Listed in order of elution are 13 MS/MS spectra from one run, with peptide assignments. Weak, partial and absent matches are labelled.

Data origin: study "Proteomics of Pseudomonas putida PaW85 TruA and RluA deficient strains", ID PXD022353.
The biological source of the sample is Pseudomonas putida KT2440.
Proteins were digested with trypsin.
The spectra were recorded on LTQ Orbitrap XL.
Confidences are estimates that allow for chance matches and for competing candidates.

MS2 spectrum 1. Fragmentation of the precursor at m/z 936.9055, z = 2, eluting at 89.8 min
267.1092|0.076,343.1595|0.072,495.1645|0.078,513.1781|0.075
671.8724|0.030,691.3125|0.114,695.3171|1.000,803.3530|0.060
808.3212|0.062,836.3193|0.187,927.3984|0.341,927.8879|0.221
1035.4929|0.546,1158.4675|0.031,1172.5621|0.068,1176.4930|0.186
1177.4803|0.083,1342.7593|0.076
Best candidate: EHMDWHPKDPEMYR with an M+2 precursor
Certainty: high
PTMs: none
Elemental formula: C82H115N23O24S2
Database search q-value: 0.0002
Source protein: Glycosyl transferase (PP_1786, Q88LZ0)
Ion assignments:
695.3171  y5
1035.4929  y8
927.3984  prec-NH3²⁺
836.3193  b6
1176.4930  b9
495.1645  b4-H2O
267.1092  b2
513.1781  b4
1172.5621  y9
808.3212  a6
1158.4675  b9-H2O

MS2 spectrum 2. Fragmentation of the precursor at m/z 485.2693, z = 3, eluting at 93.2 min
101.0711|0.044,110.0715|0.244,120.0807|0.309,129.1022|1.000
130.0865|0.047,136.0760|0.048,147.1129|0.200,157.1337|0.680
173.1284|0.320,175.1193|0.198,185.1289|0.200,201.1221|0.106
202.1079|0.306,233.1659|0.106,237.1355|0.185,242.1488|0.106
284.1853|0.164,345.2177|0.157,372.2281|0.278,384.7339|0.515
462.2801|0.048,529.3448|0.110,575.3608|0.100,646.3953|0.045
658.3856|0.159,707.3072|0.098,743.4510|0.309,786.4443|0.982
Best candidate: VHKDTEPALAMLK with an M+1 precursor
Certainty: very high
PTMs: none
Elemental formula: C64H109N17O19S
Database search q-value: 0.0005
Source protein: Arginine N-succinyltransferase (astA-I, Q88EI3)
Ion assignments:
129.1022  y1-H2O
743.4510  y7
372.2281  y7²⁺
110.0715  H immonium
147.1129  y1
237.1355  b2
575.3608  y5
462.2801  y4
130.0865  y1-NH3
646.3953  y6

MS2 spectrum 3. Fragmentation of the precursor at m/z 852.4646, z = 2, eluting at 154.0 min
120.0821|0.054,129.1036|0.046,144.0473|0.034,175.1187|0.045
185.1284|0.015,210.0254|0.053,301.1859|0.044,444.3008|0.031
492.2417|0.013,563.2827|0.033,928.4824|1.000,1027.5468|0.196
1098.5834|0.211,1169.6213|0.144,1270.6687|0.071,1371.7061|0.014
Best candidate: IAFTTAAVPAELGQSAR with an M+1 precursor
Certainty: very high
PTMs: none
Elemental formula: C75H123N21O24
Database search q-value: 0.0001
Source protein: RND membrane fusion protein (PP_1516, Q88MQ4)
Ion assignments:
928.4824  y9
1098.5834  y11
1027.5468  y10
1169.6213  y12
1270.6687  y13
120.0821  F immonium
175.1187  y1
185.1284  b2
1371.7061  y14

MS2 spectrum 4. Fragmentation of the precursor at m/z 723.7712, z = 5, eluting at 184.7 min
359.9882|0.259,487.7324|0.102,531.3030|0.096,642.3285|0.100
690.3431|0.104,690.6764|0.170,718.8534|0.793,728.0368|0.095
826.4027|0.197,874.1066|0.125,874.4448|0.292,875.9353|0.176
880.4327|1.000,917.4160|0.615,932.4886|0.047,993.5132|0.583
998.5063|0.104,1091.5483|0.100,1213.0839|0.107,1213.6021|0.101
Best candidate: RFQVYGELPVEGGSVMLVDDYGHHPTEVAAVIK with an M+2 precursor
Certainty: low
Other possibilities: RFQVYGELPVDGGSVM[+15.9949]LVDDYGHHPTEVAAVIK (very low)
Another sequence also explains some of the peaks.
Ion assignments (best match):
880.4327  b7
993.5132  b8
874.4448  y25³⁺ M+1
826.4027  y15²⁺
875.9353  y16²⁺
874.1066  y25³⁺
531.3030  b4
932.4886  y17²⁺

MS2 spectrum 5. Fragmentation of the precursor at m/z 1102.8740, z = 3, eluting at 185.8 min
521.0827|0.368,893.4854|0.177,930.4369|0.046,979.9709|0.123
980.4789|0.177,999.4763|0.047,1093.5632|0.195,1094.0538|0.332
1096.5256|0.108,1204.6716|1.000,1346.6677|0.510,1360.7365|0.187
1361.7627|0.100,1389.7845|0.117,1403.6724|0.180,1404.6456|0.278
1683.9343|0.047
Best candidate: IAWKHDVQC[+57.0215]MIEGPGHVPMQLIKENMDK with an M+2 precursor
Certainty: low
Ion assignments:
1346.6677  y11
1403.6724  y24²⁺
980.4789  b17²⁺ M+1
979.9709  b17²⁺
1096.5256  prec-NH3³⁺
930.4369  b16²⁺

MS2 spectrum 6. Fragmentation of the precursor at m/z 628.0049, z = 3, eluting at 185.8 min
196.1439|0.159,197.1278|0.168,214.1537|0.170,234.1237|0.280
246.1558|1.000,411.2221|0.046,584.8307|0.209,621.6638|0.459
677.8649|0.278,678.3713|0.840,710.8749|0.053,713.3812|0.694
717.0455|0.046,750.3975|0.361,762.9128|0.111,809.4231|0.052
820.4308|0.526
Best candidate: QLDVAADALRLPAWDAR with an M+1 precursor
Certainty: high
PTMs: none
Elemental formula: C83H133N25O25
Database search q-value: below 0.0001
Source protein: Energy-dependent translational throttle protein EttA (ettA, Q88Q24)
Ion assignments:
246.1558  y2
678.3713  y12²⁺ M+1
713.3812  y13²⁺
820.4308  y15²⁺
621.6638  prec-H2O³⁺
677.8649  y12²⁺
584.8307  y10²⁺
214.1537  a2
762.9128  y14²⁺
809.4231  b15-H2O²⁺

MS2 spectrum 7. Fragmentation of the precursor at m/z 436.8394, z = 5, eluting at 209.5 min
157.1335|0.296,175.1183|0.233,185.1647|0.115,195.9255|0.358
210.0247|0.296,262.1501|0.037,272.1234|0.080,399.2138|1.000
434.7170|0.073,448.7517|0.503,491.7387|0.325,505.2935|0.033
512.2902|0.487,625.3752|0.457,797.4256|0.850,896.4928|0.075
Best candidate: HKGSFENLSVAIVGDILHSR with an M+1 precursor
Certainty: high
PTMs: none
Elemental formula: C96H155N29O29
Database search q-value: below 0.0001
Source protein: Aspartate carbamoyltransferase catalytic subunit (pyrB, Q88D30)
Ion assignments:
399.2138  y3
797.4256  y7
448.7517  y8²⁺
512.2902  y4
625.3752  y5
491.7387  b9-H2O²⁺
175.1183  y1
272.1234  int. VGD
896.4928  y8
262.1501  y2
505.2935  y9²⁺

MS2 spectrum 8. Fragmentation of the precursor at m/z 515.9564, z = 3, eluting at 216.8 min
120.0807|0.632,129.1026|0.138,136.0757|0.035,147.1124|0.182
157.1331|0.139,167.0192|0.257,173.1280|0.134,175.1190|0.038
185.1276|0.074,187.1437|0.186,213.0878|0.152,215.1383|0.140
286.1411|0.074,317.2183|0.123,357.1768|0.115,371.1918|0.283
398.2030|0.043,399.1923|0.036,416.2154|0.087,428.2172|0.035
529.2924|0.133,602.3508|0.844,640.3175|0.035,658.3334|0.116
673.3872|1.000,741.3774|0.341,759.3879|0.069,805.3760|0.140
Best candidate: QSSLIETLAGLDAVK with an M+1 precursor
Certainty: very high
PTMs: none
Elemental formula: C67H117N17O24
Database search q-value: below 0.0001
Source protein: Toxin secretion ATP-binding protein (paxB, Q88RG3)
Ion assignments:
673.3872  y7
602.3508  y6
741.3774  b7-H2O
187.1437  int. TL-CO
147.1124  y1
215.1383  int. TL
157.1331  int. LA-CO
129.1026  y1-H2O
529.2924  b5
317.2183  y3
658.3334  b6
357.1768  int. AGLD
416.2154  b4
286.1411  int. GLD
185.1276  int. LA
759.3879  b7
398.2030  b4-H2O

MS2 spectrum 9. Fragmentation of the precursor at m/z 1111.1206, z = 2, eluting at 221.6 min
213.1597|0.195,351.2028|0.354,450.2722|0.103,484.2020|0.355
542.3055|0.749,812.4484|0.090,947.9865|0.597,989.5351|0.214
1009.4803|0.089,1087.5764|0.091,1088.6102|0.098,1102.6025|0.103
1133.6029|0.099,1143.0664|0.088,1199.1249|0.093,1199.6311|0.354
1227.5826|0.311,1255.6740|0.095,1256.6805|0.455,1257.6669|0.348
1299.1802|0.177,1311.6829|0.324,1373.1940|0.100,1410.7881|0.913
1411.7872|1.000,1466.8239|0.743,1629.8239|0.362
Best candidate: GINELNIGHALVAHALFVGFK with an M+1 precursor
Certainty: moderate
Ion assignments:
1466.8239  y14
351.2028  y3
450.2722  y4
1088.6102  y10
812.4484  b16²⁺

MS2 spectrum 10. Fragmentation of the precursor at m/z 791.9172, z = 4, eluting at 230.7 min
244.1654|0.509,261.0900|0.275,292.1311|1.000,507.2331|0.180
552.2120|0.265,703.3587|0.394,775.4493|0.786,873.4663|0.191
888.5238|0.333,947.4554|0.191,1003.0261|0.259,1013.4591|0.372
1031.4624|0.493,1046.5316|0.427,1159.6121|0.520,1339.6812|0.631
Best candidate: LAQRYDAEVIPGVC[+57.0215]SMLGGASVLGAPLVYR with an M+2 precursor
Certainty: low
Other possibilities: LAERYDAQVIPGVC[+57.0215]SMLGGASVLGAPLVYR with an M+2 precursor (very low)
Another sequence also explains some of the peaks.
Ion assignments (best match):
775.4493  y7
1159.6121  b10
1046.5316  b9
888.5238  y8
947.4554  b8

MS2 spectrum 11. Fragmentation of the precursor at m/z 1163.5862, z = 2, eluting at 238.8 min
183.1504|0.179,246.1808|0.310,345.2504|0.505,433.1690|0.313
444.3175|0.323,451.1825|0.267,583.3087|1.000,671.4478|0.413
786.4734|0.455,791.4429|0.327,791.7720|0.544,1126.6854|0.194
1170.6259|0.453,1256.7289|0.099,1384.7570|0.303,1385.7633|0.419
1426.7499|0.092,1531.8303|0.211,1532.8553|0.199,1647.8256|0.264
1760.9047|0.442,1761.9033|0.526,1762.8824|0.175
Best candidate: AYSEINDFEEQLVDAGVVVVK with an M+2 precursor
Certainty: very high
PTMs: none
Elemental formula: C104H162N24O36
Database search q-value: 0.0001
Source protein: Polyphosphate kinase-2-related domain-containing protein (PP_1752, Q88M23)
Ion assignments:
1761.9033  y16 M+1
345.2504  y3
786.4734  y8
1760.9047  y16
1385.7633  y13 M+1
671.4478  y7
444.3175  y4
433.1690  b4-H2O
246.1808  y2
1384.7570  y13
451.1825  b4
1531.8303  y14
1126.6854  y11

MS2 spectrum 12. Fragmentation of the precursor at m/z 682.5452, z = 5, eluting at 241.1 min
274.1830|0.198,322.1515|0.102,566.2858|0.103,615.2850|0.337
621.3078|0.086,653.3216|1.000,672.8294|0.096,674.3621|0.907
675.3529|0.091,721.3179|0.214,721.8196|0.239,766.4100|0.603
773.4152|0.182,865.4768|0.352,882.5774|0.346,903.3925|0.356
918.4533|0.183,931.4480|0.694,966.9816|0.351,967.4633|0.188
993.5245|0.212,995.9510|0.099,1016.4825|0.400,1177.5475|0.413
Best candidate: C[+57.0215]HFHVHIPSNPDFSSLNLAAAVQVLSYEVR with an M+1 precursor
Certainty: moderate
Ion assignments:
653.3216  y5
931.4480  b7
766.4100  y6
865.4768  y7
615.2850  b10²⁺
721.8196  b12²⁺ M+1
721.3179  b12²⁺
993.5245  y8
274.1830  y2
566.2858  y4

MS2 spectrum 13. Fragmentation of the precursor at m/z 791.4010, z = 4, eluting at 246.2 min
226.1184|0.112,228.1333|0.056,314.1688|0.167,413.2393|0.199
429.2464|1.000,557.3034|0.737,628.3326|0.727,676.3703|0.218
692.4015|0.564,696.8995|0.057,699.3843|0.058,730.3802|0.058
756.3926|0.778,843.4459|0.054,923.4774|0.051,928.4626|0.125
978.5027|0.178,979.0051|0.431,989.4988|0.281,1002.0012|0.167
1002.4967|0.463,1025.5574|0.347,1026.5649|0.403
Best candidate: LAEVFSDAGVAVFAADVKGDLC[+57.0215]GLGAAGAPQGK with an M+1 precursor
Certainty: high
PTMs: carbamidomethylation on C22
Elemental formula: C139H221N37O45S
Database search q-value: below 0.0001
Source protein: AAA+ ATPase domain-containing protein (PP_1372, Q88N44)
Ion assignments:
429.2464  y4
756.3926  y9
557.3034  y6
628.3326  y7
1002.4967  y21²⁺ M+1
989.4988  b10
413.2393  b4
1002.0012  y21²⁺
314.1688  b3
928.4626  y20²⁺
226.1184  int. PQ
699.3843  y8
228.1333  int. AGV